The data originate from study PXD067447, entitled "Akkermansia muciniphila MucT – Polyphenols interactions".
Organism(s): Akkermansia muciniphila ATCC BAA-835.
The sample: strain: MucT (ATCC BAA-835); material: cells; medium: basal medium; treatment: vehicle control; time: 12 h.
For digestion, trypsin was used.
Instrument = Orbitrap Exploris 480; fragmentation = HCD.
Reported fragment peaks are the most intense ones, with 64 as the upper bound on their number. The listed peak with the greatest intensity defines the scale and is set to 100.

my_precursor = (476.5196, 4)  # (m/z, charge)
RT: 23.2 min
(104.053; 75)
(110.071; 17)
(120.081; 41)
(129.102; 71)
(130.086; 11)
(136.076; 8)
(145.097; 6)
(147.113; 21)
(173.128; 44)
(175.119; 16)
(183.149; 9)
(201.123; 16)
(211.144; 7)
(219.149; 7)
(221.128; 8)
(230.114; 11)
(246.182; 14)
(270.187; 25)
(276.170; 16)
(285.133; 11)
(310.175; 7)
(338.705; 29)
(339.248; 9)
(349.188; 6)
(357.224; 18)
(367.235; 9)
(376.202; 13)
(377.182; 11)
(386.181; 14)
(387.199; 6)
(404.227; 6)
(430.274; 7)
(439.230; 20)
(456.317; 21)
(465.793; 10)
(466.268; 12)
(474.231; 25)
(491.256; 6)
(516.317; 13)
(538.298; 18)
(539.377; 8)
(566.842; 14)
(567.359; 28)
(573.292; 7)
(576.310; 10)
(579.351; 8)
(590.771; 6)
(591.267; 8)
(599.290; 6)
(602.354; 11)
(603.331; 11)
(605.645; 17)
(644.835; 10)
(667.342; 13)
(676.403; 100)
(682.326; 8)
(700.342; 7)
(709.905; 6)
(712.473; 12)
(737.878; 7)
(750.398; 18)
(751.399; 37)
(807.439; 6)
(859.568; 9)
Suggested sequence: TFHVGGTATTAFKQPIVK
How sure: 99%
Elemental formula: C88H139N23O24
Precursor error: +6.8 ppm
Matched intensity: 31%
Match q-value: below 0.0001
Species: Akkermansia muciniphila
Ion assignments:
- y1, 147.113
- y2, 246.182
- y4, 456.317
- y6, 712.473
- y7 2+, 430.274
- y8 2+, 465.793
- y9 2+, 516.317
- y10 2+, 566.842
- y11 2+, 602.354
- y14 2+, 709.905
- b3, 386.181
- b6, 599.290
- b7, 700.342
- y1-H2O, 129.102
- y1-NH3, 130.086
- b7-H2O, 682.326
- a2, 221.128
- GTA internal, 230.114
- FKQ internal, 404.227
- immonium H, 110.071
- immonium F, 120.081
Probably mixed in: SLRPLPDKWHGLADKEVTYR [z=5] - y1 175.119, b2 201.123, b3 357.224, y3 439.230, y4 538.298, b5 567.359, y5 667.342